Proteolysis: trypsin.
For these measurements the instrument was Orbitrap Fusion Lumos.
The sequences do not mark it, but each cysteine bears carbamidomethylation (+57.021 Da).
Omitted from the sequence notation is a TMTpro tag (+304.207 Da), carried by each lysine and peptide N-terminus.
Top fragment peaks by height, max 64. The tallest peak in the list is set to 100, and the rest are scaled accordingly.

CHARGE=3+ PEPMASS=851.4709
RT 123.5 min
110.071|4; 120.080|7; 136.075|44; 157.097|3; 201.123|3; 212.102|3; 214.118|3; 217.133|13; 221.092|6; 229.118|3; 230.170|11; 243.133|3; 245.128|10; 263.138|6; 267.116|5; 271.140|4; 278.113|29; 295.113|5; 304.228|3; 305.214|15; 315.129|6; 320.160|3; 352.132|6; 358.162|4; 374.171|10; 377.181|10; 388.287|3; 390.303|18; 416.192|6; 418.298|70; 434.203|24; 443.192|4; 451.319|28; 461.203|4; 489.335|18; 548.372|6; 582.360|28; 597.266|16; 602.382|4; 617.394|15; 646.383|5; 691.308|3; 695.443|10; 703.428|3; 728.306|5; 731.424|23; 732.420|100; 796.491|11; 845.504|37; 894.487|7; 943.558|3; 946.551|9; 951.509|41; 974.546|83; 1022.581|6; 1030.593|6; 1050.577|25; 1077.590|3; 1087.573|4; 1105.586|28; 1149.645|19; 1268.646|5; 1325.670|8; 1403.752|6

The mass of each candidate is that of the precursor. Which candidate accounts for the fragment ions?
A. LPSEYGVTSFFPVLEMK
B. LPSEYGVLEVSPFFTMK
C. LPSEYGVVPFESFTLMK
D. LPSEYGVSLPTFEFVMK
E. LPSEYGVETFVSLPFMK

C, that is, LPSEYGVVPFESFTLMK. The counts of b and y ions that match are 8 for A, 8 for B, 14 for C, 8 for D and 8 for E.

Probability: 99%
Interpreted peaks: 120.080 -> F immonium, 136.075 -> Y immonium, 305.214 -> whole tag, 320.160 -> internal YGV, 374.171 -> internal PFE, 390.303 -> a1, 418.298 -> b1, 451.319 -> y1, 461.203 -> internal PFES, 582.360 -> y2, 602.382 -> b3, 695.443 -> y3, 703.428 -> a4, 731.424 -> b4, 796.491 -> y4, 894.487 -> b5, 943.558 -> y5, 951.509 -> b6, 1022.581 -> a7, 1030.593 -> y6, 1050.577 -> b7, 1149.645 -> b8, 1403.752 -> y9